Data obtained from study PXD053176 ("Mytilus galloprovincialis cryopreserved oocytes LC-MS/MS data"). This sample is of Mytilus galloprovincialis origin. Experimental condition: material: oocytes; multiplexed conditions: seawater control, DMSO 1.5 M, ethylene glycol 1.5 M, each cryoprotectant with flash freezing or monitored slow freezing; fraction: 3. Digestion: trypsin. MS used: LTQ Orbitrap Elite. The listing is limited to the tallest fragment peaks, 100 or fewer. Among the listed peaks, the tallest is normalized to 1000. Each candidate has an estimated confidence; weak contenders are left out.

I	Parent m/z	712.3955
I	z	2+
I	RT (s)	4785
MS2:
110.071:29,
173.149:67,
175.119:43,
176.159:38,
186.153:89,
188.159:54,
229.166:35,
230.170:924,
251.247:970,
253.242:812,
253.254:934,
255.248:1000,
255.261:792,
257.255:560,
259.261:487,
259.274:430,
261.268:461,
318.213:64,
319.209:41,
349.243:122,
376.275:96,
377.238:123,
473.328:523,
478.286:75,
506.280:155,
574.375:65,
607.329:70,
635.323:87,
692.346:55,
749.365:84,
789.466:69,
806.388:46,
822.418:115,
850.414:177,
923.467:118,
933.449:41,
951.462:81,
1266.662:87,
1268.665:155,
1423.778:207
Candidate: [TMT6plex]-FEEGGTTPK[TMT6plex]
Confidence in the match: firm
Modifications: a TMT 6/10/11-plex tag on the N-terminus and a TMT 6/10/11-plex tag on K9 | Error: +0.3 ppm | Matched intensity: 31% | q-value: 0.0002 | Source protein: GOST seven transmembrane domain-containing protein (MGAL_10B013431, A0A8B6EZM2) | Protein positions: 468-476 | Neutral mass: 1422.776 Da | Residues whose order the peaks leave open: none
Peak identities: y1 = 376.275; y2 = 473.328; y3 = 574.375; y6 = 789.466; b1 = 377.238; b2 = 506.280; b3 = 635.323; b4 = 692.346; b5 = 749.365; b6 = 850.414; b7 = 951.462; b7-H2O = 933.449; a1 = 349.243; a2 = 478.286; a3 = 607.329; a6 = 822.418; a7 = 923.467; parent = 1423.778; whole tag = 230.170